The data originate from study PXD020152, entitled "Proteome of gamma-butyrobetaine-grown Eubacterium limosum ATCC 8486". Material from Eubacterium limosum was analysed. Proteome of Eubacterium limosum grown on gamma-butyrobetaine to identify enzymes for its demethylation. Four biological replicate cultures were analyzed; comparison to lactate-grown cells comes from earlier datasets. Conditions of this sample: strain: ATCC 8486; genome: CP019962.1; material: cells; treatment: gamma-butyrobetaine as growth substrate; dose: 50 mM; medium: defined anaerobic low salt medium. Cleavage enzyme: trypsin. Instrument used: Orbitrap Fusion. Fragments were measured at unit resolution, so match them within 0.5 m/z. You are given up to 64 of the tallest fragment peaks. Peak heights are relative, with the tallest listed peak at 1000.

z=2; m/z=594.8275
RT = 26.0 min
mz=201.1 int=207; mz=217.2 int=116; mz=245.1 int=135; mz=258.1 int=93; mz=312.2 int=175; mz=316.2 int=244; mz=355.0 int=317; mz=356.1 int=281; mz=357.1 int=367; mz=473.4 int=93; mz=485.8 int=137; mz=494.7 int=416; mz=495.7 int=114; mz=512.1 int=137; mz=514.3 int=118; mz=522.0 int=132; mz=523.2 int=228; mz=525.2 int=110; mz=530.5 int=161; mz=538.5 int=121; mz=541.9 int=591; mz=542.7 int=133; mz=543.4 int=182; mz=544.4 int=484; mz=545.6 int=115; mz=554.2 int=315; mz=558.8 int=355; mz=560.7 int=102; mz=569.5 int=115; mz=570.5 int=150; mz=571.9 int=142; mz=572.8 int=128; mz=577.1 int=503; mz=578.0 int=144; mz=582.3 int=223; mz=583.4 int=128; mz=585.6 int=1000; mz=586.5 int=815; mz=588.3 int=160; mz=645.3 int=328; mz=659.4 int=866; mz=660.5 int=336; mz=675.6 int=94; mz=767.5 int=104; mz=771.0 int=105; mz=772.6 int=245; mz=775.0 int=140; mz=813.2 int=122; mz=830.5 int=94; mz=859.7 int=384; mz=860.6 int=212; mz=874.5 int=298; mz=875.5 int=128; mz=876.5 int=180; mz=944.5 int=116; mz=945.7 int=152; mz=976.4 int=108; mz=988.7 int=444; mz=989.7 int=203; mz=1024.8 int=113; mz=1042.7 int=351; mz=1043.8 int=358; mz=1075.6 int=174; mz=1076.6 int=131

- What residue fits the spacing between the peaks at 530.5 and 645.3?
  Difference 114.8, in line with aspartate (D) (residue mass 115.0).

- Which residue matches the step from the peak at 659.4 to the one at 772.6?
  The gap comes to 113.2. The residue that fits is leucine or isoleucine (L/I), residue mass 113.1.

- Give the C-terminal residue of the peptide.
  Residue: lysine (K).

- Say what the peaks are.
  b2 at 201.1, b3-H2O at 312.2, b5 at 530.5, y10 2+ at 538.5, y5 at 544.4, y5 13C at 545.6, p-H2O 2+ at 585.6, b6 at 645.3, y6 at 659.4, y6 13C at 660.5, y7 at 772.6, b8 at 830.5, y8 at 859.7, y8 13C at 860.6, y9 at 988.7, y9 13C at 989.7, b10 at 1042.7, y10 at 1075.6, y10 13C at 1076.6

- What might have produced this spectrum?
  ISESLDGQVLK, almost certain